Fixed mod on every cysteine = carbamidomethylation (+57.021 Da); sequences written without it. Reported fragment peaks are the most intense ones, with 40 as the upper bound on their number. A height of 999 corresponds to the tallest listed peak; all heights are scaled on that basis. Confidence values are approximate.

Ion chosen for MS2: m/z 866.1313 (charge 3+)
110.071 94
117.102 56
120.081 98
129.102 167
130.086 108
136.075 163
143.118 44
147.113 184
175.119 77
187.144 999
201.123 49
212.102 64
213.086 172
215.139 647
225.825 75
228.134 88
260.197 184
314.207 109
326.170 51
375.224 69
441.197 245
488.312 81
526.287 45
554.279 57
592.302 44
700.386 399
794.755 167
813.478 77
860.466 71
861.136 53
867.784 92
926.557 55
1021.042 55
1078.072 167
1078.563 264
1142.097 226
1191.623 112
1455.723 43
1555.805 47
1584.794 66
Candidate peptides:
* TLVQNN(-17.03)CLTRPNIYLIPDIDLK: 45%
* TLVQNNCLTRPN(-17.03)IYLIPDIDLK: 25%
Measured neutral mass: 2595.372 Da
Peak annotations for the first candidate: 129.102 -> y1-H2O, 130.086 -> y1-NH3, 136.075 -> immonium Y, 147.113 -> y1, 187.144 -> a2, 212.102 -> int PN, 213.086 -> int PD, 215.139 -> b2, 228.134 -> int VQ, 260.197 -> y2, 314.207 -> b3, 326.170 -> int IPD, 375.224 -> y3, 441.197 -> int PDID, 488.312 -> y4, 554.279 -> int PDIDL, 592.302 -> b10^2, 700.386 -> y6, 794.755 -> y20^3, 813.478 -> y7, 926.557 -> y8, 1021.042 -> y17^2, 1078.072 -> y18^2, 1142.097 -> y19^2, 1191.623 -> y20^2

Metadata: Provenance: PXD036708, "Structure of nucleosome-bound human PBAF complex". Sample: Homo sapiens. Experimental condition: strain: Expi293F; material: purified recombinant PBAF complex bound to acetylated nucleosome; treatment: DSS cross-linking with ADP-BeF3. The enzyme used for digestion was trypsin. The measurements used Q Exactive as the mass spectrometer and HCD for fragmentation.